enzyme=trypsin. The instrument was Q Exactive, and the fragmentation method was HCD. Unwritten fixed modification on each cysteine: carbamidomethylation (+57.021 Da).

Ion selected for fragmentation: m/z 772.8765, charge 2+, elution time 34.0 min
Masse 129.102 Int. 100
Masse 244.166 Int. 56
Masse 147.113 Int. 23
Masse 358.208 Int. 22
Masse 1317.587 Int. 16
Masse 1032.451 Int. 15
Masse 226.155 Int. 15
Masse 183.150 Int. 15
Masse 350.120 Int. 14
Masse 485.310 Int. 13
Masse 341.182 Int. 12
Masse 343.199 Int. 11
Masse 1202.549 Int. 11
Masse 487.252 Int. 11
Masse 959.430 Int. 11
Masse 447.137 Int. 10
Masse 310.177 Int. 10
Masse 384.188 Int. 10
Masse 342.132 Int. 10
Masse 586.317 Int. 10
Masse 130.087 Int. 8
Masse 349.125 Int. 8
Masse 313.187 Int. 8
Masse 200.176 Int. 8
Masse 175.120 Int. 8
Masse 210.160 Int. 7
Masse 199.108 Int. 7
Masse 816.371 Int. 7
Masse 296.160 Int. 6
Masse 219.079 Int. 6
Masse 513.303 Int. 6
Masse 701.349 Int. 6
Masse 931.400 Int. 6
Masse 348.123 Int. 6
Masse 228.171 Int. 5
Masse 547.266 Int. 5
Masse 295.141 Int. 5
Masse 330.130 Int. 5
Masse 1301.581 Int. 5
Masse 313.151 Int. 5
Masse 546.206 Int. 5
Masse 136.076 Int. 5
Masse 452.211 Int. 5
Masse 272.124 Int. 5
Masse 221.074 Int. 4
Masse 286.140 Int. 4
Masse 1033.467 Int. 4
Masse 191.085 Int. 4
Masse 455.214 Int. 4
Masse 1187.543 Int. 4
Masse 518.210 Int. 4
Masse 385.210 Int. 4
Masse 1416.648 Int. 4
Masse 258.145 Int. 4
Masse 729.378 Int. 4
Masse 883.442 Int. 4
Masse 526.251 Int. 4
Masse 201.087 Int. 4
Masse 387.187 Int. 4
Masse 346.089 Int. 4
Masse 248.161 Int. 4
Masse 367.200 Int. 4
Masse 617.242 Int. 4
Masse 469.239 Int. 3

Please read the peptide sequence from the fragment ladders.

The precursor appears at m/z 772.8765 with charge 2+; its neutral mass is 1543.738 Da.

Stepping through the y ions from the C-terminus, beginning from water plus a proton (19.018):
y1 147.113: +128.095 = K
y2 244.166: +97.053 = P
y3 358.208: +114.042 = N
y4 487.252: +129.044 = E
y5 586.317: +99.065 = V
y6 701.349: +115.032 = D
y7 816.371: +115.022 = D
y8 931.400: +115.029 = D
y9 1032.451: +101.051 = T
y11 1202.549: +170.098 = perhaps A + V, or G + L/I (order unknown)
y12 1317.587: +115.038 = D
y13 1416.648: +99.061 = V
Interval from the last y ion to the full peptide (MH+): 128.10 = K

b series | from N-terminus | start H+ (1.007):
b2 228.171: +227.164 = perhaps K + V (order unknown)
b3 343.199: +115.028 = D
b5 513.303: +170.104 = perhaps A + V, or G + L/I (order unknown)
b7 729.378: +216.075 = perhaps D + T, or E + S (order unknown)
b9 959.430: +230.052 = maybe D + D
b11 1187.543: +228.113 = perhaps D + L/I, or E + V, or M + P (order unknown)
b12 1301.581: +114.038 = N
Interval from the last b ion to the full peptide (MH+ less H2O): 225.15 = perhaps K + P (order unknown)

Result: KVD[gap 170.104]TDDDVENPK, incomplete where a mass is shown.

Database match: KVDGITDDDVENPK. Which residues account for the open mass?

170.104 Da is GI, whose residues add up to 170.106.
The whole peptide comes to 1543.737 Da, against 1543.738 measured.

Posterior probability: 99%
Annotated peaks: 129.102 = y1-H2O; 244.166 = y2; 147.113 = y1; 358.208 = y3; 1317.587 = y12; 1032.451 = y9; 226.155 = y2-H2O; 485.310 = a5; 341.182 = y3-NH3; 343.199 = b3; 1202.549 = y11; 487.252 = y4; 959.430 = b9; 447.137 = int. TDDD; 586.317 = y5; 130.087 = y1-NH3; 200.176 = a2; 210.160 = b2-H2O; 816.371 = y7; 513.303 = b5; 701.349 = y6; 931.400 = y8; 228.171 = b2; 330.130 = int. DDV; 1301.581 = b12; 272.124 = int. VDG; 286.140 = int. DGI; 1187.543 = b11; 385.210 = int. VDGI; 1416.648 = y13; 729.378 = b7; 387.187 = int. DGIT; 346.089 = int. DDD; 469.239 = y4-H2O